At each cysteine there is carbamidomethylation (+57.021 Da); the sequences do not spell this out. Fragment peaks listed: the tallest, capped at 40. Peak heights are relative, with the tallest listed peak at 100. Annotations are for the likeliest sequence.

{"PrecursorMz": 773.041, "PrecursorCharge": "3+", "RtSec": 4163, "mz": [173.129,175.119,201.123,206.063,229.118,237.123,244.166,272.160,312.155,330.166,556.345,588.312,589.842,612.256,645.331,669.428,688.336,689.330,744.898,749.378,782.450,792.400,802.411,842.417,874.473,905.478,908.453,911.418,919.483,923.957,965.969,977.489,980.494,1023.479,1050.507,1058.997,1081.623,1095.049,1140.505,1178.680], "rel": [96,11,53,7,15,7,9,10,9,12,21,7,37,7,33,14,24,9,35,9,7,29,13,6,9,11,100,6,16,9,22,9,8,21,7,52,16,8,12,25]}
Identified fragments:
* 175.12 = y1
* 588.31 = y6
* 645.33 = y7
* 792.40 = y8
* 905.48 = y9
* 744.90 = y15²⁺
* 802.41 = y16²⁺
* 908.45 = y18²⁺
* 965.97 = y19²⁺
* 1023.48 = y20²⁺
* 1059.00 = y21²⁺
* 201.12 = b2
* 272.16 = b3
* 173.13 = a2
* 244.17 = a3
Possible identities: {"SLADDPDDVRDGGVLFGGGEGLR": "99%"}
PTMs: none
Formula: C97H153N29O37
Calculated monoisotopic mass: 2316.0982 Da
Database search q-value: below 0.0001
From protein: RRM Nup35-type domain-containing protein (Esi_0144_0001, D7FKE7)
Species: Ectocarpus siliculosus
Residues the ladder does not order: S1-L2, P6-D7, V9-V14, G18-L22

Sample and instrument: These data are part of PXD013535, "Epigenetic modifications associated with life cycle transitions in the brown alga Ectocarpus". The specimen is from Ectocarpus siliculosus. Recorded for this sample: strain: Ec32; material: histones from isolated nuclei; extract: acid-extracted histones, SDS-PAGE gel band, protease digest. Cleaved with trypsin. These are HCD spectra acquired on Q Exactive HF-X.